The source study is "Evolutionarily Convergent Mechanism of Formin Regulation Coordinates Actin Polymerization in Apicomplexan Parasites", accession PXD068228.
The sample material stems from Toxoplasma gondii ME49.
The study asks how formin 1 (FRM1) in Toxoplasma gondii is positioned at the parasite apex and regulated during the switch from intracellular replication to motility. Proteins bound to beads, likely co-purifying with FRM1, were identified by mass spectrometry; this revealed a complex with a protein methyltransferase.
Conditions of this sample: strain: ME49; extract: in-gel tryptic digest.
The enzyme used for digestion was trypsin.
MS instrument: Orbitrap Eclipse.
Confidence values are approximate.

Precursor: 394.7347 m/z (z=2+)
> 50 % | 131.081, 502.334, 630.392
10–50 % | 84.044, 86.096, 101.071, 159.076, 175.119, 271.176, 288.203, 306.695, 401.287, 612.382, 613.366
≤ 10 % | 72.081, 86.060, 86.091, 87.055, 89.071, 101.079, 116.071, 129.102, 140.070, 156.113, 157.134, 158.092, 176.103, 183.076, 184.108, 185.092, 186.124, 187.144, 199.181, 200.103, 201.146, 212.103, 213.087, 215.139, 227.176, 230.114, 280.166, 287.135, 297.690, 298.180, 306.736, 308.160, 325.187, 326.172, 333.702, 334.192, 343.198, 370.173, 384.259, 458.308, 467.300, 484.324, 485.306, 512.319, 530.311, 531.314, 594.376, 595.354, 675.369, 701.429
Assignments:
y1 +R: 175.119
y2 +L: 288.203
y3 +I: 401.287
y4 +T: 502.334
y5 +Q: 630.392
y6 +A: 701.429
b2 +SA: 159.076
b3 +Q: 287.135
y1-NH3: 158.092
y2-NH3: 271.176
y3-NH3: 384.259
y4-H2O: 484.324
y4-NH3: 485.306
y5-H2O: 612.382
y5-NH3: 613.366
y5-H2O²⁺: 306.695
b4-H2O: 370.173
a2: 131.081
int TI-CO: 187.144
int IL-CO: 199.181
int AQ: 200.103
int QT-H2O: 212.103
int TI: 215.139
int IL: 227.176
int QT: 230.114
int QTI-H2O: 325.187
int QTI: 343.198
Imm-Q-NH3: 84.044
Imm-L/I: 86.096
Imm-Q: 101.071
Hits:
1. SAQTILR, 99%
Monoisotopic mass: 787.4552 Da
Intensity explained: 85%
Bond coverage: 6 of 6
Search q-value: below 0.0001
Neutral mass: 787.455 Da
Order taken from the database: none